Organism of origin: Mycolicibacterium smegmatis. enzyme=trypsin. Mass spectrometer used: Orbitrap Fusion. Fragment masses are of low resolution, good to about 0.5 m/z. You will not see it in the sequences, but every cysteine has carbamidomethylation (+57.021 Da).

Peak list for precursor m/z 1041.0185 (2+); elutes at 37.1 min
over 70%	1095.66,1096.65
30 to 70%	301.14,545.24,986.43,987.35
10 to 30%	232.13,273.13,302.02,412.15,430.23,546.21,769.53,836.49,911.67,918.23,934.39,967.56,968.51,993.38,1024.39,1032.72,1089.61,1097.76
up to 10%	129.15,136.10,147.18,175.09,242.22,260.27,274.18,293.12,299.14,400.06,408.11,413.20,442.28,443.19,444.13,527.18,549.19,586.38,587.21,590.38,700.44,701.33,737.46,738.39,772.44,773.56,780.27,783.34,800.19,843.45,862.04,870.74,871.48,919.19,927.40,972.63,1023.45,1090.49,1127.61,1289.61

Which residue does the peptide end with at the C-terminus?
K = lysine.

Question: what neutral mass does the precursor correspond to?
First m/z − 1.00728, then × 2: 2080.022 Da.

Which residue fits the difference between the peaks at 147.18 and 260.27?
The gap comes to 113.09. The residue that fits is leucine or isoleucine (L/I), residue mass 113.08.

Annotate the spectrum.
y1-18	129.15
imm(Y)	136.10
y1	147.18
y2-18	242.22
y2	260.27
a2	273.13
b2	301.14
b3-18	412.15
b3	430.23
b4-18	527.18
b4	545.24
b4 13C	546.21
a6	701.33
a7	772.44
b7-17	783.34
a8	843.45
b16^2	862.04
b8	871.48
b17^2	911.67
y18^2	972.63
b9	986.43
b9 13C	987.35
y10	1095.66
y10 13C	1096.65

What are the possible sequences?
HYEDPSAADPRPSAVEVIK
Confidence in the match: 0.99
Competing matches: nothing close

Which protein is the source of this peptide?
Carbamoyl phosphate synthase large chain (carB, A0QWS5), residues 1023 to 1041.

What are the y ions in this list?
y1, y2, y10 and y18.